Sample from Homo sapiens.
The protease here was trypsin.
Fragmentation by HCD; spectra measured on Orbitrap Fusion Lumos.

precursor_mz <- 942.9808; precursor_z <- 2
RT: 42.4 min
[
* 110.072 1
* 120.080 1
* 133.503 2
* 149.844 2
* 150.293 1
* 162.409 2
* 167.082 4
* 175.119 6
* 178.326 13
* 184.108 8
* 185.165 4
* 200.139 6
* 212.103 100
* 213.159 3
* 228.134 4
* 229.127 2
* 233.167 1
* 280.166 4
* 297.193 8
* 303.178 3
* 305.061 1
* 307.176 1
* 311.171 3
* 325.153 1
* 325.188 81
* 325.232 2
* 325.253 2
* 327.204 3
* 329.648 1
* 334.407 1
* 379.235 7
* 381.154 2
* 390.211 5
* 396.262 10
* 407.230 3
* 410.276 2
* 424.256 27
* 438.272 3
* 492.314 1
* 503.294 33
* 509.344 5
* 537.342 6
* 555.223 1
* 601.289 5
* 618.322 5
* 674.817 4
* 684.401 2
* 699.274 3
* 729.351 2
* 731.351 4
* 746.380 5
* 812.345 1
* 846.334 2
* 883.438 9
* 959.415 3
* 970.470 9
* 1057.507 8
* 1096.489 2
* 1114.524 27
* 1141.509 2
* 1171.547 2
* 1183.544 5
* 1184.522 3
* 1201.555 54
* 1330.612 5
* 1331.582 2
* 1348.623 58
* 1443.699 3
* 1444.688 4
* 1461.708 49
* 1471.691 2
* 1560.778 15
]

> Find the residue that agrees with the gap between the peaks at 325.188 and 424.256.
The gap comes to 99.068. The residue that fits is valine (V), residue mass 99.068.

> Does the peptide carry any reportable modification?
None.

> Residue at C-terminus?
R, that is, arginine.

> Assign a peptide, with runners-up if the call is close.
PNIVLFSGSSHQDLSQR
Conf.: high

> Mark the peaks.
110.072 (immonium H) | 120.080 (immonium F) | 175.119 (y_1) | 184.108 (a_2) | 185.165 (internal IV-CO) | 200.139 (internal NI-CO) | 212.103 (b_2) | 213.159 (internal IV) | 228.134 (internal NI) | 297.193 (a_3) | 303.178 (y_2) | 307.176 (b_3-H2O) | 325.188 (b_3) | 327.204 (internal NIV) | 381.154 (internal HQD) | 390.211 (y_3) | 396.262 (a_4) | 407.230 (b_4-NH3) | 424.256 (b_4) | 503.294 (y_4) | 509.344 (a_5) | 537.342 (b_5) | 618.322 (y_5) | 674.817 (y_12++) | 729.351 (y_6-NH3) | 731.351 (y_13++) | 746.380 (y_6) | 883.438 (y_7) | 970.470 (y_8) | 1057.507 (y_9) | 1114.524 (y_10) | 1183.544 (y_11-H2O) | 1184.522 (y_11-NH3) | 1201.555 (y_11) | 1330.612 (y_12-H2O) | 1348.623 (y_12) | 1443.699 (y_13-H2O) | 1444.688 (y_13-NH3) | 1461.708 (y_13) | 1560.778 (y_14)

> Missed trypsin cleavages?
The peptide contains none.

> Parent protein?
Ribose-phosphate pyrophosphokinase 2 (PRPS2, P11908), residues 2 to 18.

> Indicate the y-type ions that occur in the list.
y1, y2, y3, y4, y5, y6, y7, y8, y9, y10, y11, y12, y13 and y14.

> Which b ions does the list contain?
b2, b3, b4 and b5.